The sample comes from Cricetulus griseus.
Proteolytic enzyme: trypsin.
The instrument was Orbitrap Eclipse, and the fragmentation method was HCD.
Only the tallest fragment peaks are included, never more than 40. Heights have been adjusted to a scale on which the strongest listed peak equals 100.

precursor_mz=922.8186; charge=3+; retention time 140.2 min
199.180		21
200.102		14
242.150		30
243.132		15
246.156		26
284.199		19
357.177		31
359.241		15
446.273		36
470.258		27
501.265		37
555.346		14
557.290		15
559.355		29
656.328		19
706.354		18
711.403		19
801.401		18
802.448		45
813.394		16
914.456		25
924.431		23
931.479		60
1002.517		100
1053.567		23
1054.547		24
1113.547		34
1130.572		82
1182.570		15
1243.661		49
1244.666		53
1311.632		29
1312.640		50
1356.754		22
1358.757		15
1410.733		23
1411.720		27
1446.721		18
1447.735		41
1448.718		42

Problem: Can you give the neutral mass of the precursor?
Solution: With 1.00728 as the proton mass, (m/z − 1.00728) × 3 = 2765.434 Da.

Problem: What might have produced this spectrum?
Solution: LENLLQGGEVEEVIIQAENELSLAR
Match probability: 99%
Alternatives: n/a

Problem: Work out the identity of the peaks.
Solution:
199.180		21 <unassigned>
200.102		14 <QA internal>
242.150		30 <LQ internal>
243.132		15 <b2>
246.156		26 <y2>
284.199		19 <unassigned>
357.177		31 <b3>
359.241		15 <y3>
446.273		36 <y4>
470.258		27 <b4>
501.265		37 <unassigned>
555.346		14 <unassigned>
557.290		15 <y10-NH3++>
559.355		29 <y5>
656.328		19 <unassigned>
706.354		18 <unassigned>
711.403		19 <b6>
801.401		18 <unassigned>
802.448		45 <y7>
813.394		16 <unassigned>
914.456		25 <y8-NH3>
924.431		23 <unassigned>
931.479		60 <y8>
1002.517		100 <y9>
1053.567		23 <b10>
1054.547		24 <unassigned>
1113.547		34 <y10-NH3>
1130.572		82 <y10>
1182.570		15 <unassigned>
1243.661		49 <y11>
1244.666		53 <y11 M+1>
1311.632		29 <b12>
1312.640		50 <unassigned>
1356.754		22 <y12>
1358.757		15 <unassigned>
1410.733		23 <b13>
1411.720		27 <unassigned>
1446.721		18 <unassigned>
1447.735		41 <unassigned>
1448.718		42 <unassigned>